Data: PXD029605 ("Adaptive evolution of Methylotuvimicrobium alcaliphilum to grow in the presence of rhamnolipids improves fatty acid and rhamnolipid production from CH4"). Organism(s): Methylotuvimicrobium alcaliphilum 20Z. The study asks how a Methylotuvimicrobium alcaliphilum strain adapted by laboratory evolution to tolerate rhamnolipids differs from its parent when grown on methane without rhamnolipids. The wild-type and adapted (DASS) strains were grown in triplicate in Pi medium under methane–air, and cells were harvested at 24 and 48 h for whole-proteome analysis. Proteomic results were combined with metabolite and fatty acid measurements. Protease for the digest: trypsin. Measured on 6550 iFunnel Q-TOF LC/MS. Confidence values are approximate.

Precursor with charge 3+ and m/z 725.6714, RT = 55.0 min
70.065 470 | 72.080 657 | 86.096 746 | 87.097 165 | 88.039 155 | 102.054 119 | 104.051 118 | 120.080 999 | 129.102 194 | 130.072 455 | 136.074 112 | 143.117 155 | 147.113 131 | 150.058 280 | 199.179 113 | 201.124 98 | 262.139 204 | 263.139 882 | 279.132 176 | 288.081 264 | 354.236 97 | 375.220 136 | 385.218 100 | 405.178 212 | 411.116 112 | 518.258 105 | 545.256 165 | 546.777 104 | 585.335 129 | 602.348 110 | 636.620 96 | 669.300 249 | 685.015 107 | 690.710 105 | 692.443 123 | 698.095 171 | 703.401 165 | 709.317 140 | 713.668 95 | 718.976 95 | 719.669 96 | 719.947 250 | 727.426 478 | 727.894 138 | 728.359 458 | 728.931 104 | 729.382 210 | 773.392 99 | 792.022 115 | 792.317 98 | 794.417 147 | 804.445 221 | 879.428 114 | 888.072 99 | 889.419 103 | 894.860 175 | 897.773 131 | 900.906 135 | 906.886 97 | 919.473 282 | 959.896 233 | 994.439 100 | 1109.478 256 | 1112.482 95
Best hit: IPYDGYLGDDFDTTNLLDK - almost certain
Calculated monoisotopic mass: 2174.0055 Da
Precursor error: -6.1 ppm
Bonds covered: 11 of 18
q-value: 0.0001
Taxon: Methylotuvimicrobium alcaliphilum
Order not shown by the fragments: I1-Y6, L7-G8, N15-L16
Labelled peaks:
immonium P	70.065
immonium L/I	86.096
immonium D	88.039
immonium F	120.080
y1-H2O+	129.102
immonium Y	136.074
y1+	147.113
y2+	262.139
int. GDD	288.081
y3+	375.220
y5+	602.348
y6+	703.401
b6+	709.317
p-H2O+++	719.669
y7+	804.445
b8+	879.428
y8+	919.473
b9+	994.439
b10+	1109.478